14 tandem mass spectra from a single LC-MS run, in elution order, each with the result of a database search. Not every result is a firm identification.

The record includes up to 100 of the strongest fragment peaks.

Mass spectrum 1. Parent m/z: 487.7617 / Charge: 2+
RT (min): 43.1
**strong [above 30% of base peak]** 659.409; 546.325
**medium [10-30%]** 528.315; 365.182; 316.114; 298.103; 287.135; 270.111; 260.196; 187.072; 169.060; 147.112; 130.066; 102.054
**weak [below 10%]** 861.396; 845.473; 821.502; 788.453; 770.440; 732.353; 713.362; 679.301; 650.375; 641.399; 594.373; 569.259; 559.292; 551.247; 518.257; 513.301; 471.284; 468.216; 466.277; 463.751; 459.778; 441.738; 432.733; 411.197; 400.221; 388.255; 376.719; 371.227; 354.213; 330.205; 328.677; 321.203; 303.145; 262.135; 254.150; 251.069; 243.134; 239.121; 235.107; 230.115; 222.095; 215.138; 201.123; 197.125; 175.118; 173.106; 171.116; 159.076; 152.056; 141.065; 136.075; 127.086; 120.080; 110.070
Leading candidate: EGELGTQIK - 99%
Theoretical neutral mass: 973.5080 Da; Precursor error: +0.8 ppm; Intensity explained: 69%; Bond coverage: 7 of 8; Source protein: Eukaryotic translation initiation factor 5A (HPBE_LOCUS11751, A0A183FUA7); Residues whose order the peaks leave open: G5-T6
Labelled peaks: {"147.112": "y1", "260.196": "y2", "388.255": "y3", "546.325": "y5", "659.409": "y6", "330.205": "y6^2+", "788.453": "y7", "845.473": "y8", "187.072": "b2", "316.114": "b3", "371.227": "y3-NH3", "528.315": "y5-H2O", "641.399": "y6-H2O", "321.203": "y6-H2O^2+", "770.440": "y7-H2O", "169.060": "b2-H2O", "298.103": "b3-H2O", "569.259": "b6-H2O", "102.054": "a1", "159.076": "a2", "215.138": "internal-EL-CO", "230.115": "internal-TQ", "243.134": "internal-EL", "287.135": "internal-GTQ", "400.221": "internal-LGTQ"}

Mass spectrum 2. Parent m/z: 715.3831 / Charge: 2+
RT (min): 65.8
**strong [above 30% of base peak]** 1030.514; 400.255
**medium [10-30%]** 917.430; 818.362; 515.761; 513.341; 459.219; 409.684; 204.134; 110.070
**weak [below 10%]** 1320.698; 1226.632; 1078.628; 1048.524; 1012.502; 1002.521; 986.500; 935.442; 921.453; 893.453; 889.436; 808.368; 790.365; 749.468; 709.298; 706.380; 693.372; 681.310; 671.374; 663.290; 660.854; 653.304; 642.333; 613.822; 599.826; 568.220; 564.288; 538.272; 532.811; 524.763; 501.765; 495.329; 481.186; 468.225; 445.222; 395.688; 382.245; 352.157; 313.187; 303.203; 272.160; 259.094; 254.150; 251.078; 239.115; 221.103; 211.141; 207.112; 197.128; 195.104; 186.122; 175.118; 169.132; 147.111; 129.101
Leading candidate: unassigned

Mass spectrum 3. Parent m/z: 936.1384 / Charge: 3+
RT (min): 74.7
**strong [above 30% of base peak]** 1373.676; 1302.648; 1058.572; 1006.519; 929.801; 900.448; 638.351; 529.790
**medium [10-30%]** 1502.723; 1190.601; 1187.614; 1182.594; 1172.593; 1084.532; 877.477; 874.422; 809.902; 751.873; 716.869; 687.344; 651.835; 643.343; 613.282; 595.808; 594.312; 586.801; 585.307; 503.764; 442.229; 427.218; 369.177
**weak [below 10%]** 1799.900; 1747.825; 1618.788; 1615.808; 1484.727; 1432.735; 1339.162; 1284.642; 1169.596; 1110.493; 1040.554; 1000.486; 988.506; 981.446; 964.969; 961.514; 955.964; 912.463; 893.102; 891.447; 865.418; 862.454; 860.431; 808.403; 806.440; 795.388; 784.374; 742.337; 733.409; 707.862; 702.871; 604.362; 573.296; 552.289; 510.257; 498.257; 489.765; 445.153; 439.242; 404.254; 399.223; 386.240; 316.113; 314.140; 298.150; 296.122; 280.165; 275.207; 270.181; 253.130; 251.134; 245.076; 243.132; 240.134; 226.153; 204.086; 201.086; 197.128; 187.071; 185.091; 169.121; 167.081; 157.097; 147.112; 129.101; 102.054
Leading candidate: KPSEPVPAAEPSIEADEPVEETVEKK at M+1 - 99%
Theoretical neutral mass: 2804.3967 Da; Intensity explained: 93%; Bond coverage: 22 of 25; Source protein: AT hook domain-containing protein (HPBE_LOCUS7596, A0A183FKD7); Residues whose order the peaks leave open: P5-V6, P7-A8, T22-V23
Labelled peaks: {"147.112": "y1", "275.207": "y2", "404.254": "y3", "604.362": "y5", "733.409": "y6", "862.454": "y7", "961.514": "y8", "1058.572": "y9", "529.790": "y9^2+", "1187.614": "y10", "594.312": "y10^2+", "1302.648": "y11", "1373.676": "y12", "687.344": "y12^2+", "1502.723": "y13", "751.873": "y13^2+", "1615.808": "y14", "808.403": "y14^2+", "1799.900": "y16", "900.448": "y16^2+", "964.969": "y17^2+", "1000.486": "y18^2+", "1084.532": "y20^2+", "1182.594": "y22^2+", "1339.162": "y25^2+", "893.102": "y25^3+", "226.153": "b2", "157.097": "b3^2+", "442.229": "b4", "638.351": "b6", "806.440": "b8", "877.477": "b9", "439.242": "b9^2+", "1006.519": "b10", "503.764": "b10^2+", "552.289": "b11^2+", "1190.601": "b12", "595.808": "b12^2+", "1432.735": "b14", "716.869": "b14^2+", "1618.788": "b16", "809.902": "b16^2+", "1747.825": "b17", "874.422": "b17^2+", "129.101": "y1-H2O", "386.240": "y3-H2O", "1040.554": "y9-H2O", "1169.596": "y10-H2O", "585.307": "y10-H2O^2+", "1284.642": "y11-H2O", "1484.727": "y13-H2O", "891.447": "y16-H2O^2+", "955.964": "y17-H2O^2+", "988.506": "b10-H2O", "1172.593": "b12-H2O", "586.801": "b12-H2O^2+", "643.343": "b13-H2O^2+", "707.862": "b14-H2O^2+", "865.418": "b17-H2O^2+", "929.801": "parent-H2O^3+", "167.081": "internal-PS-H2O", "185.091": "internal-PS", "187.071": "internal-AD", "197.128": "internal-PV", "201.086": "internal-AE", "240.134": "internal-PAA", "243.132": "internal-IE", "245.076": "internal-DE", "316.113": "internal-EAD", "369.177": "internal-PAAE", "427.218": "internal-EPSI", "445.153": "internal-EADE", "498.257": "internal-PSIEA", "510.257": "internal-PSEPV", "613.282": "internal-PSIEAD", "102.054": "imm(E)"}

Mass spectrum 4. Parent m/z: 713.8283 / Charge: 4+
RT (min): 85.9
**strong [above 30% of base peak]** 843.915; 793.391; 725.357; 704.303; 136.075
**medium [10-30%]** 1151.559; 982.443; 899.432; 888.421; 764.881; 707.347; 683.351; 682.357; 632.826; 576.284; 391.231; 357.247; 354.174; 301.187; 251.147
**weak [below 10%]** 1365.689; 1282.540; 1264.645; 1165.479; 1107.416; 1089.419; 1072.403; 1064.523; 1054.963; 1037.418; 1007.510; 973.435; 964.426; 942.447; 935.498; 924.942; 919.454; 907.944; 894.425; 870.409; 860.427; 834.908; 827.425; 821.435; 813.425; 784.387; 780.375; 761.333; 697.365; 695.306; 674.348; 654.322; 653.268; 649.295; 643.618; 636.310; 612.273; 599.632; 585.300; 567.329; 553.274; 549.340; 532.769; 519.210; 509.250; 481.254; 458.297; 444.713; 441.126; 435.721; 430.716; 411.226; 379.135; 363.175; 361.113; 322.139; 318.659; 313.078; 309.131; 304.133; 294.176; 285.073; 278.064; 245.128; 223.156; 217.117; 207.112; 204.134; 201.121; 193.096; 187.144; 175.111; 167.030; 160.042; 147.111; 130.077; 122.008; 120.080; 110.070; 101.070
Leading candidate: LHGSSATAYC[Methylthio]QTGYTLSGGEHVGHPFK at M+1 - 99%
Theoretical neutral mass: 2850.2854 Da; Intensity explained: 63%; Bond coverage: 18 of 26; Source protein: Sushi domain-containing protein (HPBE_LOCUS13571, A0A183FY74); Residues whose order the peaks leave open: L1-H2, G3-A6, G19-E20, H21-H24
Labelled peaks: {"147.111": "y1", "294.176": "y2", "391.231": "y3", "821.435": "y7", "411.226": "y7^2+", "1007.510": "y9", "1064.523": "y10", "532.769": "y10^2+", "1151.559": "y11", "576.284": "y11^2+", "1264.645": "y12", "632.826": "y12^2+", "1365.689": "y13", "683.351": "y13^2+", "764.881": "y14^2+", "793.391": "y15^2+", "843.915": "y16^2+", "907.944": "y17^2+", "982.443": "y18^2+", "251.147": "b2", "553.274": "b6", "654.322": "b7", "725.357": "b8", "888.421": "b9", "444.713": "b9^2+", "1037.418": "b10", "519.210": "b10^2+", "1165.479": "b11", "674.348": "y13-H2O^2+", "784.387": "y15-H2O^2+", "834.908": "y16-H2O^2+", "899.432": "y17-NH3^2+", "973.435": "y18-H2O^2+", "1054.963": "y19-H2O^2+", "636.310": "b7-H2O", "318.659": "b7-H2O^2+", "707.347": "b8-H2O", "354.174": "b8-H2O^2+", "870.409": "b9-H2O", "653.268": "b13-H2O^2+", "223.156": "a2", "697.365": "a8", "860.427": "a9", "201.121": "internal-LS", "245.128": "internal-PF", "278.064": "internal-C[Methylthio]Q", "322.139": "internal-TGY", "441.126": "internal-YC[Methylthio]Q", "101.070": "imm(Q)", "110.070": "imm(H)", "120.080": "imm(F)", "136.075": "imm(Y)"}

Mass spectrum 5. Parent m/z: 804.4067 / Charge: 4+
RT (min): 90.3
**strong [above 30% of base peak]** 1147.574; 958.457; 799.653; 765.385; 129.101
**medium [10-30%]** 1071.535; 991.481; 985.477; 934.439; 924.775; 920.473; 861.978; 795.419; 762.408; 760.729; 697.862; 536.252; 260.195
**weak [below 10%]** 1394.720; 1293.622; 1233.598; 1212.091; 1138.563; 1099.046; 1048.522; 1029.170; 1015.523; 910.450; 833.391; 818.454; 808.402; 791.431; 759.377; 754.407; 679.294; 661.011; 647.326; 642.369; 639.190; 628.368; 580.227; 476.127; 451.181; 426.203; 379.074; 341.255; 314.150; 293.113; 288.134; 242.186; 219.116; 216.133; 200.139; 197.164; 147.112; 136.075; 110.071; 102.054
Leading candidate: KIVTGEYEPTDEESKLPIIHTADEEELK at M+1 - 99%
Theoretical neutral mass: 3212.5976 Da; Intensity explained: 85%; Bond coverage: 21 of 27; Source protein: Nucleosome assembly protein 1-like 1 (HPBE_LOCUS6698, A0A183FIH4); Residues whose order the peaks leave open: G5-E6, P17-I18, A22-D23
Labelled peaks: {"147.112": "y1", "260.195": "y2", "647.326": "y5", "833.391": "y7", "934.439": "y8", "536.252": "y9^2+", "1394.720": "y12", "697.862": "y12^2+", "754.407": "y13^2+", "818.454": "y14^2+", "861.978": "y15^2+", "661.011": "y17^3+", "1048.522": "y18^2+", "1099.046": "y19^2+", "1147.574": "y20^2+", "765.385": "y20^3+", "1212.091": "y21^2+", "808.402": "y21^3+", "1293.622": "y22^2+", "924.775": "y24^3+", "958.457": "y25^3+", "991.481": "y26^3+", "1029.170": "y27^3+", "242.186": "b2", "341.255": "b3", "628.368": "b6", "791.431": "b7", "920.473": "b8", "1233.598": "b11", "910.450": "b16^2+", "1015.523": "b18^2+", "760.729": "b20^3+", "985.477": "b26^3+", "129.101": "y1-H2O", "1138.563": "y20-H2O^2+", "799.653": "parent-H2O^4+", "216.133": "internal-SK", "293.113": "internal-EY", "451.181": "internal-TGEY", "102.054": "imm(E)", "110.071": "imm(H)", "136.075": "imm(Y)"}

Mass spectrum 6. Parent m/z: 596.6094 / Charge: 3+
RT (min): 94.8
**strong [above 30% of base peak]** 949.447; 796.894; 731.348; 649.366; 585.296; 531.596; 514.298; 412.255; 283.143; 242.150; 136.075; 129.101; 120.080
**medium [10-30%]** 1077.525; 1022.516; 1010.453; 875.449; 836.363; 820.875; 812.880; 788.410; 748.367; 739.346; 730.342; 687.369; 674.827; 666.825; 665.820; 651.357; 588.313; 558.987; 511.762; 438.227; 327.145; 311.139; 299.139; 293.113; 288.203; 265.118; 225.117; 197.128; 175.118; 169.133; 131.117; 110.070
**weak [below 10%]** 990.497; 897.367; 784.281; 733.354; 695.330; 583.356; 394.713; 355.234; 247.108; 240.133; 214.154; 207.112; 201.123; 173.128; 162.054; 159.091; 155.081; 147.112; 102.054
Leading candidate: no peptide assigned

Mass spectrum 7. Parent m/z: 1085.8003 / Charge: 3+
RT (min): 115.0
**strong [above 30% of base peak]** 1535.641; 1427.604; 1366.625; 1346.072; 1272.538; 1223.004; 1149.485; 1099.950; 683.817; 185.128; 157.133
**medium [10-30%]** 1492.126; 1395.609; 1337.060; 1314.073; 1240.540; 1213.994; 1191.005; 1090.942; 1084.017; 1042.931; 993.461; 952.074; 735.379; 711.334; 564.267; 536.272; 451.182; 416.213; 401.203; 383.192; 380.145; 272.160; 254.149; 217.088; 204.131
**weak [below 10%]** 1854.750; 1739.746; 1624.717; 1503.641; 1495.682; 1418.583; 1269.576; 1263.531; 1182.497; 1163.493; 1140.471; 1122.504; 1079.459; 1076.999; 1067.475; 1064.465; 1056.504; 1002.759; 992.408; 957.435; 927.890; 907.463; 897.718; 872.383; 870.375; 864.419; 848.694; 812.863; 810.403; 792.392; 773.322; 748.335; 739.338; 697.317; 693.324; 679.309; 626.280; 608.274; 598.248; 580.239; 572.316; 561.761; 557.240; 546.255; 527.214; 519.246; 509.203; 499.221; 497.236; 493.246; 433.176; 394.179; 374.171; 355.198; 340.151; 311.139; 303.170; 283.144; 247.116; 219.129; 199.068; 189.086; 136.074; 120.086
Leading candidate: ALSEYFVM[Oxidation]VNTEDDEEPFEEEYRPDGK at M+1 - 99%
Theoretical neutral mass: 3253.3921 Da; Intensity explained: 87%; Bond coverage: 23 of 26; Source protein: Thioredoxin domain-containing protein (HPBE_LOCUS20885, A0A183GEU8); Residues whose order the peaks leave open: A1-L2, P24-D25, G26-K27
Labelled peaks: {"204.131": "y2", "416.213": "y4", "572.316": "y5", "735.379": "y6", "864.419": "y7", "993.461": "y8", "497.236": "y8^2+", "1122.504": "y9", "561.761": "y9^2+", "1269.576": "y10", "1366.625": "y11", "683.817": "y11^2+", "1495.682": "y12", "748.335": "y12^2+", "1624.717": "y13", "812.863": "y13^2+", "1739.746": "y14", "870.375": "y14^2+", "1854.750": "y15", "927.890": "y15^2+", "992.408": "y16^2+", "1042.931": "y17^2+", "1099.950": "y18^2+", "1149.485": "y19^2+", "1223.004": "y20^2+", "1272.538": "y21^2+", "1346.072": "y22^2+", "1427.604": "y23^2+", "1492.126": "y24^2+", "1535.641": "y25^2+", "185.128": "b2", "272.160": "b3", "401.203": "b4", "564.267": "b5", "711.334": "b6", "810.403": "b7", "957.435": "b8", "1056.504": "b9", "626.280": "y10-H2O^2+", "739.338": "y12-H2O^2+", "1090.942": "y18-H2O^2+", "1140.471": "y19-H2O^2+", "1191.005": "y20-CH4SO^2+", "1213.994": "y20-H2O^2+", "1240.540": "y21-CH4SO^2+", "1263.531": "y21-H2O^2+", "1314.073": "y22-CH4SO^2+", "1337.060": "y22-H2O^2+", "1395.609": "y23-CH4SO^2+", "1418.583": "y23-H2O^2+", "1503.641": "y25-CH4SO^2+", "254.149": "b3-H2O", "383.192": "b4-H2O", "546.255": "b5-H2O", "693.324": "b6-H2O", "792.392": "b7-H2O", "157.133": "a2", "536.272": "a5", "1079.459": "parent-H2O^3+", "283.144": "internal-YF-CO", "311.139": "internal-YF", "374.171": "internal-EPF", "380.145": "internal-SEY", "394.179": "internal-FVM[Oxidation]", "493.246": "internal-FVM[Oxidation]V", "527.214": "internal-SEYF", "557.240": "internal-YFVM[Oxidation]", "136.074": "imm(Y)"}

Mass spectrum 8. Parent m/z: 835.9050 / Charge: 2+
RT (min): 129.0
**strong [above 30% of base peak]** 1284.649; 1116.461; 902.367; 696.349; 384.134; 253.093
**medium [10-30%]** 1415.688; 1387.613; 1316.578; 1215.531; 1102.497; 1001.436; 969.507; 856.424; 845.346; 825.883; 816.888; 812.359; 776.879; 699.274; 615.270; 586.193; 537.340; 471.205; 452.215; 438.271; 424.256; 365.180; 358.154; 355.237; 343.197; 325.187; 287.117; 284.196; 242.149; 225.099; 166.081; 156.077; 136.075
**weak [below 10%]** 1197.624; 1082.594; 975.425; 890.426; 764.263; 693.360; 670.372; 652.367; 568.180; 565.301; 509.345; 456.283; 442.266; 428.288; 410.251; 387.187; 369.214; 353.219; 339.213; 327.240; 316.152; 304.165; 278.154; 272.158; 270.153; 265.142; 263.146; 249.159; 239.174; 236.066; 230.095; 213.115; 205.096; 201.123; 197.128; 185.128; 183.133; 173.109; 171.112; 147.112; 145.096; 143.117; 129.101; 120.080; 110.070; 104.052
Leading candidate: DHMSDLLYQLSSMK at M+3 - 90%
Theoretical neutral mass: 1666.7695 Da; Intensity explained: 39%; Bond coverage: 12 of 13; Source protein: H(+)-transporting two-sector ATPase (HPBE_LOCUS13670, A0A3P8AYE2); Residues whose order the peaks leave open: none
Labelled peaks: {"147.112": "y1", "278.154": "y2", "452.215": "y4", "565.301": "y5", "693.360": "y6", "856.424": "y7", "969.507": "y8", "1082.594": "y9", "1197.624": "y10", "1284.649": "y11", "1415.688": "y12", "776.879": "y13^2+", "253.093": "b2", "384.134": "b3", "586.193": "b5", "699.274": "b6", "812.359": "b7", "975.425": "b8", "129.101": "y1-H2O", "568.180": "b5-H2O", "225.099": "a2", "825.883": "parent-NH3^2+", "316.152": "internal-SDL", "104.052": "imm(M)", "110.070": "imm(H)", "136.075": "imm(Y)"}

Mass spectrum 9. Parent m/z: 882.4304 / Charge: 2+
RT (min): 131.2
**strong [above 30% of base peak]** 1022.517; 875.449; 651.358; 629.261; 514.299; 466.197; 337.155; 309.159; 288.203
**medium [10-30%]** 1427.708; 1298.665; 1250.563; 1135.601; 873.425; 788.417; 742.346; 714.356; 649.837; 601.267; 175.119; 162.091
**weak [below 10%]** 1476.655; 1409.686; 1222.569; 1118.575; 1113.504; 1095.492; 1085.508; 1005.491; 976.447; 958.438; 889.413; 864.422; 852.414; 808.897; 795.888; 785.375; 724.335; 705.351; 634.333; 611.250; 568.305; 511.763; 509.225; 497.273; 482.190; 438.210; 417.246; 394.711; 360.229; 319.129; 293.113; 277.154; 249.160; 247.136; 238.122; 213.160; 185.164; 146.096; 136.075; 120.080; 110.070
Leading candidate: [Delta:H(2)C(2)]-FYEYLFSHHPELR - 90%
Theoretical neutral mass: 1762.8467 Da; Precursor error: -0.3 ppm; Intensity explained: 95%; Bond coverage: 12 of 12; Residues whose order the peaks leave open: none
Labelled peaks: {"175.119": "y1", "288.203": "y2", "417.246": "y3", "514.299": "y4", "651.358": "y5", "788.417": "y6", "394.711": "y6^2+", "875.449": "y7", "1022.517": "y8", "511.763": "y8^2+", "1135.601": "y9", "568.305": "y9^2+", "1298.665": "y10", "649.837": "y10^2+", "1427.708": "y11", "714.356": "y11^2+", "795.888": "y12^2+", "337.155": "b2", "466.197": "b3", "629.261": "b4", "742.346": "b5", "889.413": "b6", "976.447": "b7", "1113.504": "b8", "1250.563": "b9", "1476.655": "b11", "497.273": "y4-NH3", "634.333": "y5-NH3", "1005.491": "y8-NH3", "1118.575": "y9-NH3", "1409.686": "y11-H2O", "705.351": "y11-H2O^2+", "611.250": "b4-H2O", "724.335": "b5-H2O", "958.438": "b7-H2O", "1095.492": "b8-H2O", "146.096": "a1", "309.159": "a2", "601.267": "a4", "1085.508": "a8", "1222.569": "a9", "873.425": "parent-H2O^2+", "249.160": "internal-YL-CO", "277.154": "internal-YL", "293.113": "internal-YE", "509.225": "internal-FSHH", "110.070": "imm(H)", "120.080": "imm(F)", "136.075": "imm(Y)"}

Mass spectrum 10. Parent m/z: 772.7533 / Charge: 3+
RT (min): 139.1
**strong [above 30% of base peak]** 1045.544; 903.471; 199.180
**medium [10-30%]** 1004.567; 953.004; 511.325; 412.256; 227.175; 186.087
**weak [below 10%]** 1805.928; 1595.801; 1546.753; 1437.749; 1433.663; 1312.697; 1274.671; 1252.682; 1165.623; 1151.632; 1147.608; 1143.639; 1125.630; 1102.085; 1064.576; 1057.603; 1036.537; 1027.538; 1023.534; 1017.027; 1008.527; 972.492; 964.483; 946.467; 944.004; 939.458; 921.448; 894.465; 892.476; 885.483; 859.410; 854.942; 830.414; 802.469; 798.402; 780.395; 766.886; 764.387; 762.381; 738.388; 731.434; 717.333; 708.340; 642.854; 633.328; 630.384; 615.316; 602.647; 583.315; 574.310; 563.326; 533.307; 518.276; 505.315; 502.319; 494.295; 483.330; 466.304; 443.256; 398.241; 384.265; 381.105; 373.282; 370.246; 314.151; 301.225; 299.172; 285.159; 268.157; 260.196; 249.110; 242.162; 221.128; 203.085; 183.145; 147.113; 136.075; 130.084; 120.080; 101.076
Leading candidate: unassigned

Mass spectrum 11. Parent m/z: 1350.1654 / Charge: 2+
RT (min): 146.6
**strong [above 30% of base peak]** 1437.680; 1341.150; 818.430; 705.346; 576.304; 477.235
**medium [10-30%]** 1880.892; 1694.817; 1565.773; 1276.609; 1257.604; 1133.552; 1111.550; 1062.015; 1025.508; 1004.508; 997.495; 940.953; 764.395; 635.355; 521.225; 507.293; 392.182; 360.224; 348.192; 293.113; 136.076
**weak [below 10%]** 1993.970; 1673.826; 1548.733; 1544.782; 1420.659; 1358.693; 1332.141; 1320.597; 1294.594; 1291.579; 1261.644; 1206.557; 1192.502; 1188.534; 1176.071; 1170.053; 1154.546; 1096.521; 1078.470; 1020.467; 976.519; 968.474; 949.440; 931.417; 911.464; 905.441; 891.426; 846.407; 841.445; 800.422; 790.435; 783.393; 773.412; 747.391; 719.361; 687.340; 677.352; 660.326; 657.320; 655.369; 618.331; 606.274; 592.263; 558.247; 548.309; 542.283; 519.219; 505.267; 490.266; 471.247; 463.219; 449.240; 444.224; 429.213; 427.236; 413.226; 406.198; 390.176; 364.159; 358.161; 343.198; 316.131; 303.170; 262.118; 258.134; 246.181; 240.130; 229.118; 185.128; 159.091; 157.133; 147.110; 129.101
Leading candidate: AIYEVELWEKPWENFEQFNVK at M+1 - 99%
Theoretical neutral mass: 2697.3115 Da; Intensity explained: 86%; Bond coverage: 19 of 20; Residues whose order the peaks leave open: A1-I2
Labelled peaks: {"246.181": "y2", "360.224": "y3", "507.293": "y4", "635.355": "y5", "764.395": "y6", "911.464": "y7", "1025.508": "y8", "1154.546": "y9", "1437.680": "y11", "1565.773": "y12", "783.393": "y12^2+", "1694.817": "y13", "1880.892": "y14", "940.953": "y14^2+", "1993.970": "y15", "997.495": "y15^2+", "1062.015": "y16^2+", "1111.550": "y17^2+", "1176.071": "y18^2+", "1257.604": "y19^2+", "185.128": "b2", "348.192": "b3", "477.235": "b4", "576.304": "b5", "705.346": "b6", "818.430": "b7", "1004.508": "b8", "1133.552": "b9", "1261.644": "b10", "1358.693": "b11", "1544.782": "b12", "1673.826": "b13", "1096.521": "b17^2+", "1170.053": "b18^2+", "1276.609": "b20^2+", "129.101": "y1-H2O", "343.198": "y3-NH3", "490.266": "y4-NH3", "618.331": "y5-NH3", "1420.659": "y11-NH3", "687.340": "b6-H2O", "800.422": "b7-H2O", "157.133": "a2", "449.240": "a4", "548.309": "a5", "677.352": "a6", "790.435": "a7", "976.519": "a8", "1341.150": "parent-NH3^2+", "229.118": "internal-EV", "262.118": "internal-NF", "293.113": "internal-YE", "316.131": "internal-WE", "358.161": "internal-EVE", "390.176": "internal-QFN", "392.182": "internal-YEV", "406.198": "internal-IYE", "429.213": "internal-ELW", "444.224": "internal-WEK", "471.247": "internal-EVEL", "505.267": "internal-IYEV", "519.219": "internal-NFEQ", "521.225": "internal-YEVE", "136.076": "imm(Y)", "159.091": "imm(W)"}

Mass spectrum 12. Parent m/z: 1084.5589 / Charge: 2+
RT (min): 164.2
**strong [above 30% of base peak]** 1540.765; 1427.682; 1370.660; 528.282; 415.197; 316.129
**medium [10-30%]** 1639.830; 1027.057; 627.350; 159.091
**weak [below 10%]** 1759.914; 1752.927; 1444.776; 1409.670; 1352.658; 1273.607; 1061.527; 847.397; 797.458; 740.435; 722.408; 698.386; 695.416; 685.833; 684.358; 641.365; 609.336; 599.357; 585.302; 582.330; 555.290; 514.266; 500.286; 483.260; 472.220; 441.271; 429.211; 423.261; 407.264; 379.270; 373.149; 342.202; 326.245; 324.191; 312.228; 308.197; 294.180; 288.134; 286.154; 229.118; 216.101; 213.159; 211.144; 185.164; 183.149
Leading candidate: WEVLVIGPPDTLYEGGFFK at M+1 - 99%
Theoretical neutral mass: 2166.1037 Da; Intensity explained: 83%; Bond coverage: 11 of 18; Source protein: E2 ubiquitin-conjugating enzyme (HPBE_LOCUS9038, A0A183FNG4); Residues whose order the peaks leave open: W1-E2, P9-D10, T11-L12, Y13-E14, G15-F17, F18-K19
Labelled peaks: {"294.180": "y2", "555.290": "y5", "847.397": "y7", "1061.527": "y9", "1273.607": "y11", "1370.660": "y12", "685.833": "y12^2+", "1427.682": "y13", "1540.765": "y14", "1639.830": "y15", "1752.927": "y16", "316.129": "b2", "415.197": "b3", "528.282": "b4", "627.350": "b5", "740.435": "b6", "797.458": "b7", "1352.658": "y12-H2O", "1409.670": "y13-H2O", "609.336": "b5-H2O", "288.134": "a2", "500.286": "a4", "599.357": "a5", "185.164": "internal-VL-CO", "213.159": "internal-VL", "229.118": "internal-EV", "312.228": "internal-VLV", "324.191": "internal-EVL-H2O", "326.245": "internal-LVI", "342.202": "internal-EVL", "441.271": "internal-EVLV", "159.091": "imm(W)"}

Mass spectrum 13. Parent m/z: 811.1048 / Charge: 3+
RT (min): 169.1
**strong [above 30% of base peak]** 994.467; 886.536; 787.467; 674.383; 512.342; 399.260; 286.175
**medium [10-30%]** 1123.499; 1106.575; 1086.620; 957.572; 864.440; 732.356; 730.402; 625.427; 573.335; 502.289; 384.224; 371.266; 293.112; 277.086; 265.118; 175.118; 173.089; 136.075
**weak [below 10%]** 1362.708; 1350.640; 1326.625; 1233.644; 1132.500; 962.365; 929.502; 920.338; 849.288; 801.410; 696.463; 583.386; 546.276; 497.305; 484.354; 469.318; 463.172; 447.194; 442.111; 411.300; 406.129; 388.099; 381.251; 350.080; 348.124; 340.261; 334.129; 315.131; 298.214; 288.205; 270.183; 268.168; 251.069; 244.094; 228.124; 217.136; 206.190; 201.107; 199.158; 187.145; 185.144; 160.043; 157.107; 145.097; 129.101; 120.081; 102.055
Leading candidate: TALLILADGAEEM[Oxidation]EAVITADVLR at M+1 - 90%
Theoretical neutral mass: 2429.2723 Da; Intensity explained: 65%; Bond coverage: 17 of 22; Source protein: D-lactate dehydratase (HPBE_LOCUS6647, A0A183FID5); Residues whose order the peaks leave open: T1-A2, D8-E11, D20-V21
Labelled peaks: {"175.118": "y1", "288.205": "y2", "502.289": "y4", "573.335": "y5", "674.383": "y6", "787.467": "y7", "886.536": "y8", "957.572": "y9", "1086.620": "y10", "1233.644": "y11", "1362.708": "y12", "173.089": "b2", "286.175": "b3", "399.260": "b4", "512.342": "b5", "625.427": "b6", "696.463": "b7", "157.107": "y1-H2O", "801.410": "y15-H2O^2+", "268.168": "b3-H2O", "381.251": "b4-H2O", "145.097": "a2", "371.266": "a4", "244.094": "internal-ADG", "277.086": "internal-EM[Oxidation]", "298.214": "internal-ALL", "315.131": "internal-ADGA", "340.261": "internal-LLI", "348.124": "internal-M[Oxidation]EA", "406.129": "internal-EEM[Oxidation]", "102.055": "imm(E)"}

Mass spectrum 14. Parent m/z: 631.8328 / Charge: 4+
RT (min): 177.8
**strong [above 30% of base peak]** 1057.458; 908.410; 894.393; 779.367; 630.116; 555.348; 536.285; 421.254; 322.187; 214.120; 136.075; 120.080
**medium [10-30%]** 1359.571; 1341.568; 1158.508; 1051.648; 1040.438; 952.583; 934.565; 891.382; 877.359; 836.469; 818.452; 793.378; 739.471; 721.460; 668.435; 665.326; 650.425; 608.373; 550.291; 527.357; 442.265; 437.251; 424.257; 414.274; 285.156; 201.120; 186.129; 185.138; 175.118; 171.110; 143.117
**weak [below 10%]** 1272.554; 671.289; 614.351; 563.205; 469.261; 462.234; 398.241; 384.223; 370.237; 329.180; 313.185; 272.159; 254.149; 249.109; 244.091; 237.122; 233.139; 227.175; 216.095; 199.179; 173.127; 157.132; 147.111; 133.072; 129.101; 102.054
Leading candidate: LGTGLLLAVNVLSNTYDNEDVFR at M+1 - 99%
Theoretical neutral mass: 2522.3017 Da; Intensity explained: 71%; Bond coverage: 20 of 22; Residues whose order the peaks leave open: L1-G2, V9-N10
Labelled peaks: {"175.118": "y1", "322.187": "y2", "421.254": "y3", "536.285": "y4", "665.326": "y5", "779.367": "y6", "894.393": "y7", "1057.458": "y8", "1158.508": "y9", "1272.554": "y10", "1359.571": "y11", "171.110": "b2", "272.159": "b3", "329.180": "b4", "442.265": "b5", "555.348": "b6", "668.435": "b7", "739.471": "b8", "952.583": "b10", "1051.648": "b11", "877.359": "y7-NH3", "1040.438": "y8-NH3", "1341.568": "y11-H2O", "671.289": "y11-H2O^2+", "254.149": "b3-H2O", "424.257": "b5-H2O", "650.425": "b7-H2O", "721.460": "b8-H2O", "934.565": "b10-H2O", "143.117": "a2", "527.357": "a6", "199.179": "internal-LL-CO", "214.120": "internal-VN", "227.175": "internal-LL", "244.091": "internal-NE", "285.156": "internal-AVN", "313.185": "internal-VNV", "384.223": "internal-AVNV", "398.241": "internal-LAVN", "102.054": "imm(E)", "120.080": "imm(F)", "136.075": "imm(Y)"}

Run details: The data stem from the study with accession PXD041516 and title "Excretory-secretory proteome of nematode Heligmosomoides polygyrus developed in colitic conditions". Sample origin: Heligmosomoides polygyrus bakeri. Peptides were generated by digestion with trypsin. The mass spectrometer used for acquisition was LTQ Orbitrap Elite.